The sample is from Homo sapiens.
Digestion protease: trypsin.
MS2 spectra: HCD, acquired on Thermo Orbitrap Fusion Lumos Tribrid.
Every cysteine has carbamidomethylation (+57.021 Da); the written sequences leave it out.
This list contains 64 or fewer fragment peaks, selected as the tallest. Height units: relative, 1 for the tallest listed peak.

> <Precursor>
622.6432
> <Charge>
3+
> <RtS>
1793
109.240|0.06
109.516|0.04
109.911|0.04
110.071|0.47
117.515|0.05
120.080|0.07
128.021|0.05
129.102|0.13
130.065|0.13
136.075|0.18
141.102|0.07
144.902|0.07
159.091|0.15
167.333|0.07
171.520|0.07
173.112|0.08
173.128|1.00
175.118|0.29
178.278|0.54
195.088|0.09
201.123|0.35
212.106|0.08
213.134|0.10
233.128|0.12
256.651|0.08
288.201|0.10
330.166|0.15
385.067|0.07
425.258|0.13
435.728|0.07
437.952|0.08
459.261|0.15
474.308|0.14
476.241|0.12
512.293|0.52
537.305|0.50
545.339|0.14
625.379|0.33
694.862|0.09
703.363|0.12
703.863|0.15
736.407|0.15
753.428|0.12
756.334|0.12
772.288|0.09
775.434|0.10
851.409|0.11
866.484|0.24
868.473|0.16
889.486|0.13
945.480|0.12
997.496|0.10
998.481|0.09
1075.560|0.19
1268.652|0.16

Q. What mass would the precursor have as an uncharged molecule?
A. Mass (neutral) 1864.908 Da, computed as (m/z − 1.00728) × 3.

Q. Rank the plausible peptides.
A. SIEMHGTLEDQLSHLR
P(correct): 99%

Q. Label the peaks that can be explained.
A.
y1	175.118
y2	288.201
y3	425.258
y3(2+)	213.134
y4	512.293
y4(2+)	256.651
y5	625.379
y6	753.428
y7	868.473
y8	997.496
y11	1268.652
y12(2+)	703.363
b2	201.123
b3	330.166
b7	756.334
y6-NH3	736.407
y12-NH3(2+)	694.862
b8-H2O	851.409
a2	173.128
internal HG	195.088
Imm-H	110.071
y12(2+) isotope	703.863

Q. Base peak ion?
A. The signal at m/z 173.128 corresponds to a2, namely the first 2 residues (SI), charge 1+, minus CO.